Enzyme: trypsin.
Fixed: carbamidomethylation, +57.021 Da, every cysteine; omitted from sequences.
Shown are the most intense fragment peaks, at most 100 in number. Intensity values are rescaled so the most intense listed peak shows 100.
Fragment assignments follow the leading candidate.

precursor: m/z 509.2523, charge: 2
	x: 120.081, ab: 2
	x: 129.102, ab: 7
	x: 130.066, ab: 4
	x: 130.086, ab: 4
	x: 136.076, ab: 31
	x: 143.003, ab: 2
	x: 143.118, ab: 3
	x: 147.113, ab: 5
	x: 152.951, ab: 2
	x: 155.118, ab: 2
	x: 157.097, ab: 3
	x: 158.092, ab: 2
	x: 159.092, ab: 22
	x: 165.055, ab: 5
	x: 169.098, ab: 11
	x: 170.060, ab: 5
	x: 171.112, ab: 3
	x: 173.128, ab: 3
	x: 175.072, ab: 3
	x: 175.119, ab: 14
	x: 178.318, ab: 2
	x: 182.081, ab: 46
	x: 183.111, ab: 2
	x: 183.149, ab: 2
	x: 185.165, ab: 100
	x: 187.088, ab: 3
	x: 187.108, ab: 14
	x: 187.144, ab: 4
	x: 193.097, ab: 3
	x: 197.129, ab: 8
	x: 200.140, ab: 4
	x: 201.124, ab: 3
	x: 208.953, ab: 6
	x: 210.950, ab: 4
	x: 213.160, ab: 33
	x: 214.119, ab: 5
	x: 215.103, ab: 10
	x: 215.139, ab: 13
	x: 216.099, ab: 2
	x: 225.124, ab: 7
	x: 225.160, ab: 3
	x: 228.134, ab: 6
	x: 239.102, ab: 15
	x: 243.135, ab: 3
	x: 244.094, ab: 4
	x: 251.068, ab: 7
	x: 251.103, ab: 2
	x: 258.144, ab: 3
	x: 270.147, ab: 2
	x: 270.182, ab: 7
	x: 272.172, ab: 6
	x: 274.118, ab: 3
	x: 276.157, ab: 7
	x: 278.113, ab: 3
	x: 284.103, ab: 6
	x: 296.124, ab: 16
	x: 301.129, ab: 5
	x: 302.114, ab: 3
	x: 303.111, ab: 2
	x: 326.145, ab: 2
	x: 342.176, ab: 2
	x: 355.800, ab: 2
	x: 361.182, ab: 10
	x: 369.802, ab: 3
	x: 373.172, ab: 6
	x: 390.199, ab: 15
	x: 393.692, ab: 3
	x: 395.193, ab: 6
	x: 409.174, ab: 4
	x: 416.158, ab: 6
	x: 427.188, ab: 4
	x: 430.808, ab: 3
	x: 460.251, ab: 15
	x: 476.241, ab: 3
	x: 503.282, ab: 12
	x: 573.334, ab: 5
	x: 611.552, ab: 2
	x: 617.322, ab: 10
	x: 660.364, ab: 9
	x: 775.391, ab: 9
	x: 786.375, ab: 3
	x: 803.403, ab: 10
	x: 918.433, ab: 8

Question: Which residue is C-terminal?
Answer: That is lysine (K).

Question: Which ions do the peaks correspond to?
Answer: immonium W (159.092), y3 (390.199), a2 (187.108), y4 (503.282), y5 (617.322), b2 (215.103), y6 (803.403), y7 (918.433), y1-H2O (129.102), y2 (276.157), y3-NH3 (373.172), y1 (147.113), y1-NH3 (130.086), y6-NH3++ (393.692), y2-H2O (258.144), y6-NH3 (786.375)

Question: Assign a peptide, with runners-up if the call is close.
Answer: VDWNINEK (secure, 99%)

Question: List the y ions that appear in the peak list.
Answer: y1, y2, y3, y4, y5, y6 and y7.

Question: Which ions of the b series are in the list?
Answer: b2.

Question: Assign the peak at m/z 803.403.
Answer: For m/z 803.403, the assignment is y6: the last 6 residues (WNINEK), charge 1+.